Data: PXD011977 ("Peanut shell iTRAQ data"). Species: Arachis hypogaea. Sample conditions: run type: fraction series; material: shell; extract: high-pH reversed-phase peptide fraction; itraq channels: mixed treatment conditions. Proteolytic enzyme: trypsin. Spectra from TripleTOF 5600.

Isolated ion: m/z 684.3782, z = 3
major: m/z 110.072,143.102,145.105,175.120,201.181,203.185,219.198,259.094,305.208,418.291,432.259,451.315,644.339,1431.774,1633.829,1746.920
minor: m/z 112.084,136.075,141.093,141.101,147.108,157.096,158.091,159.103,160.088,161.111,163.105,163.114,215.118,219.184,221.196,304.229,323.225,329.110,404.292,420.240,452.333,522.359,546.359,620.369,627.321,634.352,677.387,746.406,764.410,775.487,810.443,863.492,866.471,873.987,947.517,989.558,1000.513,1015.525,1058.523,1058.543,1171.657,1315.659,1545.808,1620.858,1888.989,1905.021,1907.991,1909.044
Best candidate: (+304.21)-LSN(+0.98)GSVLFQRPDSLGR
Confidence: 98%
PTMs: an iTRAQ 8-plex tag on the N-terminus and deamidation on N3 | Theoretical neutral mass: 2050.1114 Da | Precursor error: +0.7 ppm | Bonds covered: 8 of 15 | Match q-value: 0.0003
Peak annotations: y4+ 432.259, y13+ 1431.774, b1+ 418.291, y15+ 1633.829, y6+ 644.339, y1+ 175.120, y1-NH3+ 158.091, y6-NH3+ 627.321, b6+ 863.492, b12++ 810.443, b5+ 764.410, b4+ 677.387, b5-H2O+ 746.406, y9-NH3+ 1058.543